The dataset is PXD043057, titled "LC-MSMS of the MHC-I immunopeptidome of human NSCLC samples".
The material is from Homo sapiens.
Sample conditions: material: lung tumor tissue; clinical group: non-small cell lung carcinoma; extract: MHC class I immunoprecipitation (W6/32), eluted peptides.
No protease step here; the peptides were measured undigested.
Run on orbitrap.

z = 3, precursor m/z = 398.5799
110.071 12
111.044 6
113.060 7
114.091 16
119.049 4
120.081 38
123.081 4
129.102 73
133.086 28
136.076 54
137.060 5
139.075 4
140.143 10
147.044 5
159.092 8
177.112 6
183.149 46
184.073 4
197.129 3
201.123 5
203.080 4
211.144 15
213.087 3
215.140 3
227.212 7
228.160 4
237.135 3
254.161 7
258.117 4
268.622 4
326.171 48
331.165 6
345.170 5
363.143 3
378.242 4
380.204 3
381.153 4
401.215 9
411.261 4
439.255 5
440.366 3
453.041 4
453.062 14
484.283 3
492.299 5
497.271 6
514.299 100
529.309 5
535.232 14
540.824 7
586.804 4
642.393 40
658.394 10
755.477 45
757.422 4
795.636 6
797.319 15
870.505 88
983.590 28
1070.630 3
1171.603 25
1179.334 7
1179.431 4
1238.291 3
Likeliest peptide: LPLDIKPREL, 99%
Mods: none
Elemental formula: C55H96N14O15
Precursor error: -0.1 ppm
Backbone bonds with an ion: 6 of 9
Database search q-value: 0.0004
Organism: Homo sapiens
Neutral mass: 1192.718 Da
Matched peaks: [(514.30, "y4"), (642.39, "y5"), (755.48, "y6"), (378.24, "y6++"), (870.51, "y7"), (983.59, "y8"), (492.30, "y8++"), (540.82, "y9++"), (211.14, "b2"), (439.26, "b4"), (114.09, "y1-H2O"), (497.27, "y4-NH3"), (183.15, "a2"), (411.26, "a4"), (254.16, "PR internal"), (326.17, "PLD internal")]